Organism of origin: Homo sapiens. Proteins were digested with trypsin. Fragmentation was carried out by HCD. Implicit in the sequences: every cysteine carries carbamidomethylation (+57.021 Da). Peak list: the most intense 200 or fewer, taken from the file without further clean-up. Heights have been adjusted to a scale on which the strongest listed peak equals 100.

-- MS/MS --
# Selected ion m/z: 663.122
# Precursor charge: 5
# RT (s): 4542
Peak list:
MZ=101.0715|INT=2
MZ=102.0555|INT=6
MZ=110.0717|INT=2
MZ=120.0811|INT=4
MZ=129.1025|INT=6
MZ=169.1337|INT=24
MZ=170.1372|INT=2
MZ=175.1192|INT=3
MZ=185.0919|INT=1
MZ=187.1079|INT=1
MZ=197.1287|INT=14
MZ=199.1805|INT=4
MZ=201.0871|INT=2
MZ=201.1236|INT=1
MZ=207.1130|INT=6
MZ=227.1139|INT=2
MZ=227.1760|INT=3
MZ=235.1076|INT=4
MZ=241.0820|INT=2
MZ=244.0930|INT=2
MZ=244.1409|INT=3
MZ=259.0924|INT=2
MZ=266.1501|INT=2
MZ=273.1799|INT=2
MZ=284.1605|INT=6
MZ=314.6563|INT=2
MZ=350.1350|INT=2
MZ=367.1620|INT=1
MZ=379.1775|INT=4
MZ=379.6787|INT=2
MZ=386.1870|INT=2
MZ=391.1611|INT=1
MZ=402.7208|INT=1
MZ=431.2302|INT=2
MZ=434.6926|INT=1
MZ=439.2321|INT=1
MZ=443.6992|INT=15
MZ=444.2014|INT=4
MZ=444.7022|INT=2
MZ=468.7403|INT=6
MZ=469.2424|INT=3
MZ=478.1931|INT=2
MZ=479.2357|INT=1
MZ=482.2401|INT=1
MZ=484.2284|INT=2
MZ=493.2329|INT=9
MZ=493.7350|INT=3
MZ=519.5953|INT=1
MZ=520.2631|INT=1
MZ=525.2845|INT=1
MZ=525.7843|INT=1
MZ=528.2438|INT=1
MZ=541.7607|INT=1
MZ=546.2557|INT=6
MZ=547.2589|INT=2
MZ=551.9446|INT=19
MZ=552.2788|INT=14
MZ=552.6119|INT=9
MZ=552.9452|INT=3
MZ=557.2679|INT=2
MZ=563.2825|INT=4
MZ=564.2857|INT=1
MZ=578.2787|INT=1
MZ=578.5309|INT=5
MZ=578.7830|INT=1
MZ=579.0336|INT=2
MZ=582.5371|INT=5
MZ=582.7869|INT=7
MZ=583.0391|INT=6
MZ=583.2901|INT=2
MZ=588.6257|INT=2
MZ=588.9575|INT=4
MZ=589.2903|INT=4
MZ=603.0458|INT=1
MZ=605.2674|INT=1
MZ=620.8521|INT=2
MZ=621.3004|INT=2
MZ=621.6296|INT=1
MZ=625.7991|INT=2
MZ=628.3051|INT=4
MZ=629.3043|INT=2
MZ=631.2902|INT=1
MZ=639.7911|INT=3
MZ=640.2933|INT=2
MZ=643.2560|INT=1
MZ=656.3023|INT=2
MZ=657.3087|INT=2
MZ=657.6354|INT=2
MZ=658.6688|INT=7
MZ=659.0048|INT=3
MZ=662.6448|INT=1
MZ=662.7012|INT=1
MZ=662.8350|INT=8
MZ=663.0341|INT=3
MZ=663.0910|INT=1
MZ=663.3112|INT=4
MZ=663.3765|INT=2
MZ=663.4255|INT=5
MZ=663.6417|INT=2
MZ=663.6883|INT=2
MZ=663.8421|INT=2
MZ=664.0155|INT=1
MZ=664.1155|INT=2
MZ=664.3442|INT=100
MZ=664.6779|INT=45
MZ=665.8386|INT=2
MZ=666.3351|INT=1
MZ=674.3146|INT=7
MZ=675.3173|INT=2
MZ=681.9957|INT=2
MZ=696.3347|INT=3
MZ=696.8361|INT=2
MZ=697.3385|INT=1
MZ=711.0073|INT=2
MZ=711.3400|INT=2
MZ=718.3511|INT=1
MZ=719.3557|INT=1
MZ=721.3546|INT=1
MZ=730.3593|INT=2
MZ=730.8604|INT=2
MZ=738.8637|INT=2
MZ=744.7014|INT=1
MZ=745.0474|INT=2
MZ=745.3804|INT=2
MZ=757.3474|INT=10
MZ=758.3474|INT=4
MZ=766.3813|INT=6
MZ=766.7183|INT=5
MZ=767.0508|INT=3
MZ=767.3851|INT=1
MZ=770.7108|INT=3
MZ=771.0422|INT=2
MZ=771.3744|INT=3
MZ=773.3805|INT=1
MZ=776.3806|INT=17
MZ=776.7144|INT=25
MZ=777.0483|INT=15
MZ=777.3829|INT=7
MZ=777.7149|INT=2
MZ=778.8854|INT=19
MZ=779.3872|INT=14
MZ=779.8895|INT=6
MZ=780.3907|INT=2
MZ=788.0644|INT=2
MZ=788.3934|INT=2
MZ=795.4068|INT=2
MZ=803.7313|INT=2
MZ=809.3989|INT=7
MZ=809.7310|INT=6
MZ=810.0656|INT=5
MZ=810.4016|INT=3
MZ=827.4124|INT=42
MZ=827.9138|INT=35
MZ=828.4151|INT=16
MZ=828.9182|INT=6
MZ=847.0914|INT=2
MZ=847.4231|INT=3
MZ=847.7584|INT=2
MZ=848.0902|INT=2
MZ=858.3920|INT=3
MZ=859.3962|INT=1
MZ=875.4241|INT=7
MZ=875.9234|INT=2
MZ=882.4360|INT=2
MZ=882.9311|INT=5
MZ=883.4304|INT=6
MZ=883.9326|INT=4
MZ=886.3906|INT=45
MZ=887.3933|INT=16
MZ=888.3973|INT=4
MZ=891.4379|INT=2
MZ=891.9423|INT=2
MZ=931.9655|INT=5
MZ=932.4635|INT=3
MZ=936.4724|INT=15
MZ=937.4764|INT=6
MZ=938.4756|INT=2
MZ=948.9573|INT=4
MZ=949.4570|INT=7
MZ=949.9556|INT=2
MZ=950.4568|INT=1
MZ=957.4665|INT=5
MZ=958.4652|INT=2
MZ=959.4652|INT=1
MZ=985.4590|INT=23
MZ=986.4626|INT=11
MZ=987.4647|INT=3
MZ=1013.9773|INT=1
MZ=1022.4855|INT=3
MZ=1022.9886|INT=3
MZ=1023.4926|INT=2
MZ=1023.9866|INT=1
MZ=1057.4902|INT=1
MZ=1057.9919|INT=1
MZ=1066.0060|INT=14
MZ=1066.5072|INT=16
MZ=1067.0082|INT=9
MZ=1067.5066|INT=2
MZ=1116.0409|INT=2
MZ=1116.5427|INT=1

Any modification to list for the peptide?
No modification to report.

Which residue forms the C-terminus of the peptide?
Arginine [R].

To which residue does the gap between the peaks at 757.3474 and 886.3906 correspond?
Delta = 129.0432; match: glutamate (E) (residue mass 129.0426).

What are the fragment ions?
{"175.1192": "y1", "936.4724": "y7", "468.7403": "y7^2+", "525.2845": "y8^2+", "665.8386": "y11^2+", "730.3593": "y12^2+", "778.8854": "y13^2+", "519.5953": "y13^3+", "827.4124": "y14^2+", "551.9446": "y14^3+", "891.4379": "y15^2+", "948.9573": "y16^2+", "1022.4855": "y17^2+", "681.9957": "y17^3+", "1066.0060": "y18^2+", "711.0073": "y18^3+", "776.3806": "y20^3+", "809.3989": "y21^3+", "244.1409": "b2", "557.2679": "b5", "628.3051": "b6", "314.6563": "b6^2+", "757.3474": "b7", "379.1775": "b7^2+", "886.3906": "b8", "443.6992": "b8^2+", "985.4590": "b9", "493.2329": "b9^2+", "541.7607": "b10^2+", "721.3546": "y12-H2O^2+", "882.4360": "y15-H2O^2+", "882.9311": "y15-NH3^2+", "1013.9773": "y17-NH3^2+", "1057.4902": "y18-NH3^2+", "227.1139": "b2-NH3", "434.6926": "b8-H2O^2+", "484.2284": "b9-H2O^2+", "625.7991": "b12-H2O^2+", "858.3920": "a8", "957.4665": "a9", "169.1337": "internal VP-CO", "185.0919": "internal PS", "187.1079": "internal VS", "197.1287": "internal VP", "201.0871": "internal EA", "207.1130": "internal SF-CO", "235.1076": "internal SF", "241.0820": "internal EE-H2O", "244.0930": "internal DQ", "259.0924": "internal EE", "266.1501": "internal PVS-H2O", "284.1605": "internal PVS", "350.1350": "internal SFD", "391.1611": "internal FDQ", "431.2302": "internal PVSF", "478.1931": "internal SFDQ", "546.2557": "internal PVSFD", "605.2674": "internal PPEGSH", "621.3004": "internal PEGSHL", "643.2560": "internal PSEAEE", "674.3146": "internal PVSFDQ", "101.0715": "Imm-Q", "102.0555": "Imm-E", "110.0717": "Imm-H", "120.0811": "Imm-F", "170.1372": "internal VP-CO M+1", "379.6787": "b7^2+ M+1", "444.2014": "b8^2+ M+1", "444.7022": "b8^2+ M+2", "469.2424": "y7^2+ M+1", "493.7350": "b9^2+ M+1", "525.7843": "y8^2+ M+1", "547.2589": "internal PVSFD M+1", "552.2788": "y14^3+ M+1", "552.6119": "y14^3+ M+2", "552.9452": "y14^3+ M+3", "629.3043": "b6 M+1", "666.3351": "y11^2+ M+1", "675.3173": "internal PVSFDQ M+1", "711.3400": "y18^3+ M+1", "730.8604": "y12^2+ M+1", "758.3474": "b7 M+1", "776.7144": "y20^3+ M+1", "777.0483": "y20^3+ M+2", "777.3829": "y20^3+ M+3", "779.3872": "y13^2+ M+1", "779.8895": "y13^2+ M+2", "780.3907": "y13^2+ M+3", "809.7310": "y21^3+ M+1", "810.0656": "y21^3+ M+2", "810.4016": "y21^3+ M+3", "827.9138": "y14^2+ M+1", "828.4151": "y14^2+ M+2", "828.9182": "y14^2+ M+3", "859.3962": "a8 M+1", "883.4304": "y15-NH3^2+ M+1", "883.9326": "y15-NH3^2+ M+2", "887.3933": "b8 M+1", "888.3973": "b8 M+2", "891.9423": "y15^2+ M+1", "937.4764": "y7 M+1", "938.4756": "y7 M+2", "949.4570": "y16^2+ M+1", "949.9556": "y16^2+ M+2", "950.4568": "y16^2+ M+3", "958.4652": "a9 M+1", "959.4652": "a9 M+2", "986.4626": "b9 M+1", "987.4647": "b9 M+2", "1022.9886": "y17^2+ M+1", "1023.4926": "y17^2+ M+2", "1023.9866": "y17^2+ M+3", "1057.9919": "y18-NH3^2+ M+1", "1066.5072": "y18^2+ M+1", "1067.0082": "y18^2+ M+2", "1067.5066": "y18^2+ M+3"}

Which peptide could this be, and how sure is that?
SRPSEAEEVPVSFDQPPEGSHLPCYNKVR
Estimated confidence: 99%
Competing matches: none